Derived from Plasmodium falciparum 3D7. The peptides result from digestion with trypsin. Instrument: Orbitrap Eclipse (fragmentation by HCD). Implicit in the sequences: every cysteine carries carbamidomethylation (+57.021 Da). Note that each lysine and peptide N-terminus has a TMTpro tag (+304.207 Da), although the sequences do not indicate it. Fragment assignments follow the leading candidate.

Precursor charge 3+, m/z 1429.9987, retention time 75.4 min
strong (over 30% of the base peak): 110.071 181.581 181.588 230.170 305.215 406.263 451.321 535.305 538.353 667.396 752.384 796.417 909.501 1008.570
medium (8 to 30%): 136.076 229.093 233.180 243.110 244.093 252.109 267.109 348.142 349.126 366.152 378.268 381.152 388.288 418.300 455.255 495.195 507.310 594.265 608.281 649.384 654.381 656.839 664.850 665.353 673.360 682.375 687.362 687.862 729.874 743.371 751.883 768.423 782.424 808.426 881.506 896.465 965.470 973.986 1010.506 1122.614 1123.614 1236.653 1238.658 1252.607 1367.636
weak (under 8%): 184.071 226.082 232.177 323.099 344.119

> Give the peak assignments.
451.321 -> y1+; 538.353 -> y2+; 667.396 -> y3+; 782.424 -> y4+; 896.465 -> y5+; 1010.506 -> y6+; 1252.607 -> y8+; 1367.636 -> y9+; 406.263 -> b1+; 535.305 -> b2+; 682.375 -> b3+; 796.417 -> b4+; 909.501 -> b5+; 1008.570 -> b6+; 1122.614 -> b7+; 1236.653 -> b8+; 687.362 -> b9++; 751.883 -> b10++; 808.426 -> b11++; 649.384 -> y3-H2O+; 743.371 -> b10-NH3++; 378.268 -> a1+; 507.310 -> a2+; 654.381 -> a3+; 768.423 -> a4+; 881.506 -> a5+; 229.093 -> NN internal; 243.110 -> QN internal; 244.093 -> DQ internal; 252.109 -> NH internal; 267.109 -> HE internal; 344.119 -> NDN internal; 366.152 -> NNH internal; 381.152 -> NHE internal; 495.195 -> NNHE internal; 110.071 -> H immonium; 136.076 -> Y immonium; 305.215 -> intact tag; 687.862 -> b9++ M+1; 752.384 -> b10++ M+1; 1123.614 -> b7+ M+1

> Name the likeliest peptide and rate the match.
TEFNLVNNHEINTDQNDNNQVYDNQNNDESK
Confidence in the match: 99%

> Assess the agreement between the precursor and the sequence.
theoretical_mz=1430.0017; error=-2.1 ppm.